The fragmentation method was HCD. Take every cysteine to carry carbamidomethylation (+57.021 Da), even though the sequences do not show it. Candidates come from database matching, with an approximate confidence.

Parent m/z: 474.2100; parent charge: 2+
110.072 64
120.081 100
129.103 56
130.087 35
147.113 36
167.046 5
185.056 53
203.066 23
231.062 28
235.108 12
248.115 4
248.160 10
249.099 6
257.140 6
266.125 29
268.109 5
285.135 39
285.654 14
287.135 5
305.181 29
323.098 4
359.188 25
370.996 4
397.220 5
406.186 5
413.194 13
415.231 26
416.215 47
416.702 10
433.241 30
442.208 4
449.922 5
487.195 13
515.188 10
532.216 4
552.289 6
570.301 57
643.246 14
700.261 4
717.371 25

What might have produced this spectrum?
DDFHQGTK
Match probability: 90%
Also possible: -

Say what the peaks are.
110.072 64 imm. H
120.081 100 imm. F
129.103 56 y1-H2O
130.087 35 y1-NH3
147.113 36 y1
167.046 5 unassigned
185.056 53 unassigned
203.066 23 a2
231.062 28 b2
235.108 12 unassigned
248.115 4 unassigned
248.160 10 y2
249.099 6 unassigned
257.140 6 FH-CO internal
266.125 29 HQ internal
268.109 5 unassigned
285.135 39 FH internal
285.654 14 y5²⁺
287.135 5 QGT internal
305.181 29 y3
323.098 4 unassigned
359.188 25 y6²⁺
370.996 4 unassigned
397.220 5 unassigned
406.186 5 unassigned
413.194 13 FHQ internal
415.231 26 y4-H2O
416.215 47 y4-NH3
416.702 10 y7²⁺
433.241 30 y4
442.208 4 unassigned
449.922 5 unassigned
487.195 13 a4
515.188 10 b4
532.216 4 unassigned
552.289 6 y5-H2O
570.301 57 y5
643.246 14 b5
700.261 4 unassigned
717.371 25 y6